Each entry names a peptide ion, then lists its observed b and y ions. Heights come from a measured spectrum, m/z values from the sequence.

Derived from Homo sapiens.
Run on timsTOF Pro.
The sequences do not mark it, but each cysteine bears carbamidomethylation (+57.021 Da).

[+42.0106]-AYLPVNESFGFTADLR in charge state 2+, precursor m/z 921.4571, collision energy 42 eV
> 277.118, 884 b2
> 288.203, 860 y2
> 390.202, 1000 b3
> 403.230, 744 y3
> 474.267, 942 y4
> 487.255, 500 b4
> 575.315, 593 y5
> 586.324, 477 b5
> 700.366, 663 b6
> 722.383, 279 y6
> 779.405, 930 y7
> 829.409, 570 b7
> 926.473, 326 y8
> 1013.505, 674 y9
> 1120.531, 233 b10
> 1142.548, 128 y10
> 1256.591, 477 y11
> 1355.659, 267 y12
> 1452.712, 267 y13
> 1565.796, 314 y14

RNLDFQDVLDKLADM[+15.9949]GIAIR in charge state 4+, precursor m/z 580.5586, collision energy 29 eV
> 384.235, 536 b3
> 472.324, 608 y4
> 499.262, 1000 b4
> 646.331, 587 b5
> 764.910, 113 b13^2+
> 773.419, 464 y14^2+
> 791.408, 464 y7
> 862.445, 340 y8
> 889.416, 639 b7
> 988.485, 392 b8

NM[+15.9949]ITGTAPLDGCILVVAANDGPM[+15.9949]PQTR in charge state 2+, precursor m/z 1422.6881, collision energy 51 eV
> 375.170, 721 b3
> 476.217, 106 b4
> 501.278, 635 y4
> 533.239, 558 b5
> 634.286, 702 b6
> 705.324, 1000 b7
> 745.366, 586 y6
> 802.376, 779 b8
> 802.388, 519 y7
> 915.460, 231 b9
> 917.415, 567 y8
> 1030.487, 308 b10
> 1031.458, 250 y9
> 1102.495, 510 y10
> 1173.532, 904 y11
> 1272.600, 250 y12
> 1371.669, 96 y13
> 1572.776, 212 b15

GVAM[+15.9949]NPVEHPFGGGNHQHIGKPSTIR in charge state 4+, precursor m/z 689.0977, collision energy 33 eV
> 573.336, 693 y5
> 637.360, 854 y11^2+
> 758.452, 640 y7
> 779.914, 1000 y15^2+
> 853.448, 760 y16^2+
> 871.536, 267 y8
> 901.974, 293 y17^2+
> 1035.025, 453 y19^2+

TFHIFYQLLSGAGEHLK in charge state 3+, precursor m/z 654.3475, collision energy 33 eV
> 260.197, 104 y2
> 356.193, 140 y7^2+
> 386.182, 446 b3
> 397.256, 120 y3
> 399.709, 386 y8^2+
> 405.203, 79 b6^2+
> 456.251, 221 y9^2+
> 469.232, 203 b7^2+
> 499.266, 341 b4
> 525.774, 99 b8^2+
> 526.298, 77 y4
> 582.316, 95 b9^2+
> 583.320, 191 y5
> 625.832, 177 b10^2+
> 646.335, 317 b5
> 654.343, 39 b11^2+
> 654.357, 203 y6
> 658.354, 98 y12^2+
> 711.378, 265 y7
> 731.888, 44 y13^2+
> 798.410, 1000 y8
> 809.398, 194 b6
> 856.960, 82 y15^2+
> 911.495, 186 y9
> 937.457, 344 b7
> 1024.579, 35 y10
> 1050.541, 76 b8
> 1163.625, 43 b9
> 1315.700, 43 y12

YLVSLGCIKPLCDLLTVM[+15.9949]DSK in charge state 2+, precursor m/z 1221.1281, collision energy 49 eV
> 234.145, 1000 y2
> 277.155, 625 b2
> 463.255, 833 b4
> 496.207, 722 y4
> 576.339, 375 b5
> 595.276, 653 y5
> 633.361, 569 b6
> 696.323, 278 y6
> 793.391, 139 b7
> 809.407, 139 y7
> 906.475, 556 b8
> 1034.570, 444 b9

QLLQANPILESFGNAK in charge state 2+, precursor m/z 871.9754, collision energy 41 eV
> 242.150, 626 b2
> 332.193, 92 y3
> 355.234, 1000 b3
> 389.214, 282 y4
> 483.293, 457 b4
> 536.283, 436 y5
> 554.330, 570 b5
> 623.315, 638 y6
> 668.373, 326 b6
> 752.357, 267 y7
> 765.425, 71 b7
> 865.441, 754 y8
> 878.509, 122 b8
> 978.525, 187 y9
> 991.594, 104 b9
> 1075.578, 961 y10
> 1120.636, 30 b10
> 1189.621, 323 y11
> 1260.658, 421 y12
> 1388.717, 62 y13
> 1411.758, 71 b13
> 1501.801, 77 y14